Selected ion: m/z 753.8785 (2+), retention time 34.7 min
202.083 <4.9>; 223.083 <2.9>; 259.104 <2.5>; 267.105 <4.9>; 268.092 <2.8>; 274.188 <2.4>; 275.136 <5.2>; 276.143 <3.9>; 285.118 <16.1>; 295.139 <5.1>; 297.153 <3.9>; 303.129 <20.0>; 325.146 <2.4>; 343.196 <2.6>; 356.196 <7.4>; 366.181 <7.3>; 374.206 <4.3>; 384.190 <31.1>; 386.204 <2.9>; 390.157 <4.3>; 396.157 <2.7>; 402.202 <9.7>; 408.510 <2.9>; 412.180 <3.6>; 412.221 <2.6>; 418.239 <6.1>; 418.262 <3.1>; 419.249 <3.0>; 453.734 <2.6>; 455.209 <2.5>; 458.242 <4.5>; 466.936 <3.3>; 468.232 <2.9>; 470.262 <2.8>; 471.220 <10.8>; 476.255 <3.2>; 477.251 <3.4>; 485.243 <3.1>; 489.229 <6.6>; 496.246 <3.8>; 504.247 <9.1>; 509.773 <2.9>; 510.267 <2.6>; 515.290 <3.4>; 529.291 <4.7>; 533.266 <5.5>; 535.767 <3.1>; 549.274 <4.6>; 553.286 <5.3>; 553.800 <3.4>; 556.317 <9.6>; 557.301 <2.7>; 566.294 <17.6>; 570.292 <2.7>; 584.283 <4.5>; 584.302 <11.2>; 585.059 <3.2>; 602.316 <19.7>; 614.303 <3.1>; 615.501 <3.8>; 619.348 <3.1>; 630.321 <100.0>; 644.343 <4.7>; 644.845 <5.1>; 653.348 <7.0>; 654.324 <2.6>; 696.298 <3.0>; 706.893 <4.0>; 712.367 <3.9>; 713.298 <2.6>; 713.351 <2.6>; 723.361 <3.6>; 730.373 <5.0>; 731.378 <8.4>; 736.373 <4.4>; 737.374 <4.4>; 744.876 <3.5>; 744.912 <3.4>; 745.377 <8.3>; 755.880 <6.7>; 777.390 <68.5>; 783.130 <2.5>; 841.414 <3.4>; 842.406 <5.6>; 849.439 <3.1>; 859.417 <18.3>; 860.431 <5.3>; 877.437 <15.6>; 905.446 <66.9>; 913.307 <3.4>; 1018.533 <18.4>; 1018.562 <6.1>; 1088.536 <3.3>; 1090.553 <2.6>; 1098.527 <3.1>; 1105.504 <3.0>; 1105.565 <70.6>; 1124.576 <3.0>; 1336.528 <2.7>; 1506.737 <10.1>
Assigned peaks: {"274.188": "y2 +VR", "418.239": "y4 +GS", "533.266": "y5 +D", "630.321": "y6 +P", "777.390": "y7 +F", "905.446": "y8 +Q", "1018.533": "y9 +L", "509.773": "y9²⁺", "1105.565": "y10 +S", "553.286": "y10²⁺", "653.348": "y12²⁺ +TV", "202.083": "b2 +SN", "303.129": "b3 +T", "402.202": "b4 +V", "489.229": "b5 +S", "602.316": "b6 +L", "730.373": "b7 +Q", "877.437": "b8 +F", "1088.536": "y10-NH3", "644.343": "y12-H2O²⁺", "285.118": "b3-H2O", "384.190": "b4-H2O", "471.220": "b5-H2O", "584.302": "b6-H2O", "712.367": "b7-H2O", "713.351": "b7-NH3", "859.417": "b8-H2O", "860.431": "b8-NH3", "275.136": "a3", "374.206": "a4", "744.876": "prec-H2O²⁺", "745.377": "prec-NH3²⁺", "644.845": "y12-H2O²⁺+i"}
Peptide: SNTVSLQFPDGSVR 0.99
Theoretical neutral mass: 1505.7474 Da
Backbone bonds with an ion: 10 of 13
From protein: Threonine--tRNA ligase (thrS, Q57D65)
Organism: Brucella abortus
Observed mass: 1505.742 Da
Order not fixed by the main ion series: S1-N2, G11-S12, V13-R14

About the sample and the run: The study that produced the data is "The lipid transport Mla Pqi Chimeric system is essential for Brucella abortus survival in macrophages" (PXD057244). Derived from Brucella abortus. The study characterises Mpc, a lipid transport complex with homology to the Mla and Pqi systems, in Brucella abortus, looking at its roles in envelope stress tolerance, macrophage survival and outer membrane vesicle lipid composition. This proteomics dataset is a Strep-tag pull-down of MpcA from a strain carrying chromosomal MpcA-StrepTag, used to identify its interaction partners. Sample details: material: cell lysate; extract: Strep-tag affinity pull-down of MpcA (MagStrep XT beads). The proteins were cleaved with trypsin. For these measurements the instrument was timsTOF Pro.